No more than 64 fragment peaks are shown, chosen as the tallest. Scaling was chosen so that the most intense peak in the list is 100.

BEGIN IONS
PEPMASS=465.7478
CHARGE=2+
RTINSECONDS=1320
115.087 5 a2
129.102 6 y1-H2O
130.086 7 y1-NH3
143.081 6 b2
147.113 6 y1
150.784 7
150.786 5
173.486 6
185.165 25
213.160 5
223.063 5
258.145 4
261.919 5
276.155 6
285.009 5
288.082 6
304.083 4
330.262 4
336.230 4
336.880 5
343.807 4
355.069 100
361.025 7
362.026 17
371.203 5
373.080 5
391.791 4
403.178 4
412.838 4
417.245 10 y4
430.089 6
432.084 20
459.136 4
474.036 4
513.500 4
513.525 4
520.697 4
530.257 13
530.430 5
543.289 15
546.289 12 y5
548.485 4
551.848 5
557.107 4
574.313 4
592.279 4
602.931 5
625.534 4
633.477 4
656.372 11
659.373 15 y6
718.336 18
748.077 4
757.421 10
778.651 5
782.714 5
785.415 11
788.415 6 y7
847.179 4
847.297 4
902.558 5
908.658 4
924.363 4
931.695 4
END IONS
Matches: {"AAELEAQAK": "very likely"}
Modifications: none | Error: -0.8 ppm | Bonds covered: 5 of 8 | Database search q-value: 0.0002 | Order not fixed by the main ion series: A6-A8

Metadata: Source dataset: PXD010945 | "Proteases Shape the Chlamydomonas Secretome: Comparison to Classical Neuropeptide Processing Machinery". The sample is from Chlamydomonas reinhardtii. Sample conditions: material: soluble secretome of mating gametes; extract: SDS-PAGE gel slice, tryptic digest. Digested with trypsin. MS/MS acquired on Orbitrap Fusion.